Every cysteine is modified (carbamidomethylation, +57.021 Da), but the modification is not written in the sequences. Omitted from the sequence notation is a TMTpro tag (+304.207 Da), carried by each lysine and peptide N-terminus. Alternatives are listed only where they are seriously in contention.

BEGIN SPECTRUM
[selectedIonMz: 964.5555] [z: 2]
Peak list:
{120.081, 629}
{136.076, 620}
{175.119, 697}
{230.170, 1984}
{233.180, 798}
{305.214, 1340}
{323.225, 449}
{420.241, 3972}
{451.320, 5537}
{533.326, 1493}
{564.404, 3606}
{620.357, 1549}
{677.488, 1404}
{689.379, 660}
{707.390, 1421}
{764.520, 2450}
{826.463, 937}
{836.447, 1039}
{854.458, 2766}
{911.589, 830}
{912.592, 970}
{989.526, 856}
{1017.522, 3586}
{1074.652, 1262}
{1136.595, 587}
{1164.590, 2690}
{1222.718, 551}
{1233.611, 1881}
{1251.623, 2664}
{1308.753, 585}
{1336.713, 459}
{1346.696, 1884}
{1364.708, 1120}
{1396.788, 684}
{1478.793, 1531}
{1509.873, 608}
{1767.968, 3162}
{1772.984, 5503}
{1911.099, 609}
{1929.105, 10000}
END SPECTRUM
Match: DLSSFYFSIIK (99%)
Modifications: only the fixed ones | Theoretical neutral mass: 1927.0952 Da | Intensity explained: 63% | Backbone bonds with an ion: 10 of 10 | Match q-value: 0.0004 | From protein: Isoleucine--tRNA ligase, mitochondrial (IARS2, A0A9F2WAB4) | Protein's organism: Python bivittatus | Measured neutral mass: 1927.096 Da
Matched peaks: 451.320 (y1 +K); 564.404 (y2 +I); 677.488 (y3 +I); 764.520 (y4 +S); 911.589 (y5 +F); 1074.652 (y6 +Y); 1308.753 (y8 +SF); 420.241 (b1 +D); 533.326 (b2 +L); 620.357 (b3 +S); 707.390 (b4 +S); 854.458 (b5 +F); 1017.522 (b6 +Y); 1164.590 (b7 +F); 1251.623 (b8 +S); 1364.708 (b9 +I); 689.379 (b4-H2O); 836.447 (b5-H2O); 1233.611 (b8-H2O); 1346.696 (b9-H2O); 826.463 (a5); 989.526 (a6); 1136.595 (a7); 1336.713 (a9); 120.081 (imm(F)); 136.076 (imm(Y)); 305.214 (cleaved tag)

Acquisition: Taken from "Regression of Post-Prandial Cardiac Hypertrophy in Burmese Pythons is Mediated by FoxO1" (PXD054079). Organism: Python bivittatus. Recorded for this sample: material: heart ventricle tissue; mixed: pooled feeding timepoints (TMT multiplex). Proteolysis: trypsin. Instrument of acquisition: Q Exactive HF-X. Processing: isotope clusters collapsed and converted to charge 1; other peaks left as measured.